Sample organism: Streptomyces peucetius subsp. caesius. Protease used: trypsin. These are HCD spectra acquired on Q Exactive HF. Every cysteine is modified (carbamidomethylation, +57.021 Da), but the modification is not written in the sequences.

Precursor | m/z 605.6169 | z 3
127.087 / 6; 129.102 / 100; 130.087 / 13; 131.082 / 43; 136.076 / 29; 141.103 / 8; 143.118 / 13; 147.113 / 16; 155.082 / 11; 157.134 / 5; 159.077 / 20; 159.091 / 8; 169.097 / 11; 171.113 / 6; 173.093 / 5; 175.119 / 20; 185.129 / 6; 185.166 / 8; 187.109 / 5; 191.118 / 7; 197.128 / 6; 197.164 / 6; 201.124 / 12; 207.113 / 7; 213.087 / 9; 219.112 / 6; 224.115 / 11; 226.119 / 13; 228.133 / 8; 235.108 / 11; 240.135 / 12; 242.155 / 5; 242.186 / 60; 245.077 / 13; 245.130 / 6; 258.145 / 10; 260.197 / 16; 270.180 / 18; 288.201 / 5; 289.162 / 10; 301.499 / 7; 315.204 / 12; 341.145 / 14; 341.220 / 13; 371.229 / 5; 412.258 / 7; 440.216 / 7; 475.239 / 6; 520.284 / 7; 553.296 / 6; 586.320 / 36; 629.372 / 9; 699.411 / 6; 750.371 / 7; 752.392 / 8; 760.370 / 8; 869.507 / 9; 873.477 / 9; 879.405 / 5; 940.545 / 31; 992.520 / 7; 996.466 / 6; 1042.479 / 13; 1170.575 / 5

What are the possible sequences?
SAEDLEKYETEMELK (prob. 0.99)

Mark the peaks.
| m/z | ion |
|---|---|
| 129.102 | y1-H2O |
| 130.087 | y1-NH3 |
| 131.082 | a2 |
| 136.076 | imm. Y |
| 147.113 | y1 |
| 159.077 | b2 |
| 242.186 | y2-H2O |
| 260.197 | y2 |
| 371.229 | y3-H2O |
| 520.284 | y4 |
| 750.371 | y6 |
| 1042.479 | y8 |
| 1170.575 | y9 |

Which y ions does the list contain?
y1, y2, y4, y6, y8 and y9.

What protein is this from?
DUF2469 domain-containing protein (OGH68_26585, A0ABY6IFJ3), residues 2 to 16.

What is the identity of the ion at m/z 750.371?
For m/z 750.371, the assignment is y6: the last 6 residues (TEMELK), charge 1+.

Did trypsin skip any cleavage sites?
1, on the C-terminal side of K7.